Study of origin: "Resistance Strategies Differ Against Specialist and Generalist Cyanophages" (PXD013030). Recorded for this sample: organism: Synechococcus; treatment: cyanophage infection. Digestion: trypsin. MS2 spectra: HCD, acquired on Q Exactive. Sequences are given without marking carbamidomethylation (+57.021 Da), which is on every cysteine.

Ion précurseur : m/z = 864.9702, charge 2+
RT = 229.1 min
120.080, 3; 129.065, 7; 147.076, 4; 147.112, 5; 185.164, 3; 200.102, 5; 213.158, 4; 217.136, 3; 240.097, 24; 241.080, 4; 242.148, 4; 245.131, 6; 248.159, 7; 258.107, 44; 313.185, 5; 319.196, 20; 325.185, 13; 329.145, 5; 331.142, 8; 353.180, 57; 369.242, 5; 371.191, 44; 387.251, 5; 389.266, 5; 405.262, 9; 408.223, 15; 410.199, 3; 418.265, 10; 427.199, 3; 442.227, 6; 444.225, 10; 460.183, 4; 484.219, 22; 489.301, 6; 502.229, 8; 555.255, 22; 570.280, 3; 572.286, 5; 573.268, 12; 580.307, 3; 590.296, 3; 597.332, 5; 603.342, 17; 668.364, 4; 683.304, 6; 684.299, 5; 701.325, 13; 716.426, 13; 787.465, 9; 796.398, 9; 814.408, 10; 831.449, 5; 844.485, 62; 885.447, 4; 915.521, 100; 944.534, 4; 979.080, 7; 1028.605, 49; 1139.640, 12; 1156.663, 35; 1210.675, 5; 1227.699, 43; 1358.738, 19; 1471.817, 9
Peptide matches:
- EQLMAQIAGAINAVATK | 0.99
Modifications: none | Elemental formula: C74H129N21O24S | Theoretical neutral mass: 1727.9240 Da | Precursor mass error: +1.1 ppm | Measured neutral mass: 1727.926 Da | Order taken from the database: E1-Q2
Fragment assignments:
120.080, 3 ?; 129.065, 7 int. AG; 147.076, 4 ?; 147.112, 5 y1; 185.164, 3 ?; 200.102, 5 int. AQ; 213.158, 4 ?; 217.136, 3 int. LM-CO; 240.097, 24 b2-H2O; 241.080, 4 b2-NH3; 242.148, 4 int. QL; 245.131, 6 int. LM; 248.159, 7 y2; 258.107, 44 b2; 313.185, 5 int. AQI; 319.196, 20 y3; 325.185, 13 ?; 329.145, 5 ?; 331.142, 8 int. MAQ; 353.180, 57 b3-H2O; 369.242, 5 ?; 371.191, 44 b3; 387.251, 5 ?; 389.266, 5 ?; 405.262, 9 ?; 408.223, 15 ?; 410.199, 3 ?; 418.265, 10 y4; 427.199, 3 ?; 442.227, 6 ?; 444.225, 10 int. QLMA; 460.183, 4 ?; 484.219, 22 b4-H2O; 489.301, 6 y5; 502.229, 8 b4; 555.255, 22 b5-H2O; 570.280, 3 ?; 572.286, 5 ?; 573.268, 12 b5; 580.307, 3 ?; 590.296, 3 ?; 597.332, 5 ?; 603.342, 17 y6; 668.364, 4 ?; 683.304, 6 ?; 684.299, 5 b6-NH3; 701.325, 13 b6; 716.426, 13 y7; 787.465, 9 y8; 796.398, 9 b7-H2O; 814.408, 10 b7; 831.449, 5 ?; 844.485, 62 y9; 885.447, 4 b8; 915.521, 100 y10; 944.534, 4 ?; 979.080, 7 ?; 1028.605, 49 y11; 1139.640, 12 y12-NH3; 1156.663, 35 y12; 1210.675, 5 y13-NH3; 1227.699, 43 y13; 1358.738, 19 y14; 1471.817, 9 y15